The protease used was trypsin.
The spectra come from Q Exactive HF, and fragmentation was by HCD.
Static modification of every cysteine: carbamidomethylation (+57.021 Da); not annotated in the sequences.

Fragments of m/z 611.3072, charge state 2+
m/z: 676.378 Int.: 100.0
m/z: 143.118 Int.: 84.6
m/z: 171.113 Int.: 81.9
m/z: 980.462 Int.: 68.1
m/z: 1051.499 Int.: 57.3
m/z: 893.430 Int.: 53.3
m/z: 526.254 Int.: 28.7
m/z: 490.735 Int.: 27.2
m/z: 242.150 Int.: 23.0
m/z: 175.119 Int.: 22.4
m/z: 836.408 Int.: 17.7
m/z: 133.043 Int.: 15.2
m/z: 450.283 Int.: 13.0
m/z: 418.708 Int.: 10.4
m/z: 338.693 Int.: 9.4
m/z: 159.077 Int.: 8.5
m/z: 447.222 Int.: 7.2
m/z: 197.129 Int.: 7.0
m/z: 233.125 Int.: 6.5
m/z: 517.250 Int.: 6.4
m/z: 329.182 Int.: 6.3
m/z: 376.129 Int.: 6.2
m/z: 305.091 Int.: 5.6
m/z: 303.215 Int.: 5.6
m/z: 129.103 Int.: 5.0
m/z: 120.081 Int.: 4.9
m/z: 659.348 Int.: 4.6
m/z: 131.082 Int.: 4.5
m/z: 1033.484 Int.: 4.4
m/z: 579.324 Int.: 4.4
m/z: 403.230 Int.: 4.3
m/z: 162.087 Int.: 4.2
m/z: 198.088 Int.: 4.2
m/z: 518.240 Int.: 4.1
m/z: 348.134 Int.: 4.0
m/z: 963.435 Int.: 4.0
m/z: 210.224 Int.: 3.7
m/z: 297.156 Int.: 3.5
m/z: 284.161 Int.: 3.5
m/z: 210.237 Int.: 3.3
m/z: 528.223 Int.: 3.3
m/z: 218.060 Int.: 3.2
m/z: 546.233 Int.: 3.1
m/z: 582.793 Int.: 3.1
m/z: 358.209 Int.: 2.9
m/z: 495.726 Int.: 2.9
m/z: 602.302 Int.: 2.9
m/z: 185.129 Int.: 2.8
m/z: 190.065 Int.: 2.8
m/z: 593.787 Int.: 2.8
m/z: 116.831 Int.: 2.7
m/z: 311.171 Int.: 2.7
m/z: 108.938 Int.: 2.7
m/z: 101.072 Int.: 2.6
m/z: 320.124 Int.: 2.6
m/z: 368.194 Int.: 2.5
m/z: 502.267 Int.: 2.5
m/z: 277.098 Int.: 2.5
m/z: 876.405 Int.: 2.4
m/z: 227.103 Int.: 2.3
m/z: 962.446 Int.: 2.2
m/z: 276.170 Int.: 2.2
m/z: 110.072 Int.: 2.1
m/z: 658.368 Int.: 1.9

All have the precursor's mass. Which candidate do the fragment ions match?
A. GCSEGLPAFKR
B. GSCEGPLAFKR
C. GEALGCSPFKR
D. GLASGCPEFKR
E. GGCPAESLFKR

GLASGCPEFKR (D). Series b and y, matched ions: 6 for A, 5 for B, 4 for C, 19 for D and 4 for E.

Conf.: 99%
Interpreted peaks:
ion	m/z
Imm-F	120.081
internal AS-CO	131.082
Imm-C(cam)	133.043
a2	143.118
internal AS	159.077
b2	171.113
y1	175.119
internal LA	185.129
internal GC-CO	190.065
internal GC	218.060
internal PE	227.103
b3	242.150
internal FK	276.170
y2	303.215
internal SGC	305.091
b4-H2O	311.171
b4	329.182
y5²⁺	338.693
b5-H2O	368.194
internal ASGC	376.129
y6²⁺	418.708
y7²⁺	447.222
y3	450.283
y8²⁺	490.735
internal PEFK	502.267
y9-H2O²⁺	517.250
a6	518.240
y9²⁺	526.254
b6-H2O	528.223
b6	546.233
y4	579.324
y10²⁺	582.793
precursor-H2O²⁺	602.302
y5-H2O	658.368
y5-NH3	659.348
y5	676.378
y6	836.408
y7-NH3	876.405
y7	893.430
y8-H2O	962.446
y8-NH3	963.435
y8	980.462
y9-H2O	1033.484
y9	1051.499